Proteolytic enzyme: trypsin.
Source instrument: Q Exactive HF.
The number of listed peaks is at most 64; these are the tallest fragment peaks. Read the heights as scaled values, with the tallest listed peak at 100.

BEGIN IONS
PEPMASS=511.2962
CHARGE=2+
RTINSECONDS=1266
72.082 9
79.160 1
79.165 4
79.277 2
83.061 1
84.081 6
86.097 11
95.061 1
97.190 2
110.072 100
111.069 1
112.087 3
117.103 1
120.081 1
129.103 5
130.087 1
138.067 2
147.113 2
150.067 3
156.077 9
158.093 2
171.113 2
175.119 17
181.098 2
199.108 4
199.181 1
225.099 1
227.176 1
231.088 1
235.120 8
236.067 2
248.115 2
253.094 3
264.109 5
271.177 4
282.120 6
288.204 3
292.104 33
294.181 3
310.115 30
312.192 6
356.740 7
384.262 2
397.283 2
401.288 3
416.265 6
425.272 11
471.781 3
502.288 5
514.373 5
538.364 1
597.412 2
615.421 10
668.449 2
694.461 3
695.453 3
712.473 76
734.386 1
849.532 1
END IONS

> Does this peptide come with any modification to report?
No modification to report.

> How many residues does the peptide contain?
Peptide length = 9 residues.

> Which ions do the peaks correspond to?
86.10: imm L/I, 110.07: imm H, 112.09: imm R-17, 158.09: y1-17, 171.11: int(PT-28), 175.12: y1, 181.10: int(PT-18), 199.11: int(PT), 199.18: int(II-28), 225.10: int(DH-28), 227.18: int(II), 235.12: int(HP), 253.09: int(DH), 271.18: y2-17, 282.12: a3, 288.20: y2, 292.10: b3-18, 294.18: int(PTI-18), 310.12: b3, 312.19: int(PTI), 356.74: y6(2+), 384.26: y3-17, 401.29: y3, 416.27: y7-18(2+), 425.27: y7(2+), 502.29: precursor-18(2+), 514.37: y4, 538.36: int(PTIII), 597.41: y5-18, 615.42: y5, 694.46: y6-18, 695.45: y6-17, 712.47: y6, 734.39: b7, 849.53: y7

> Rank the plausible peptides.
1. GDHPTIIIR (confidence 0.99)

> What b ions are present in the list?
b3 and b7.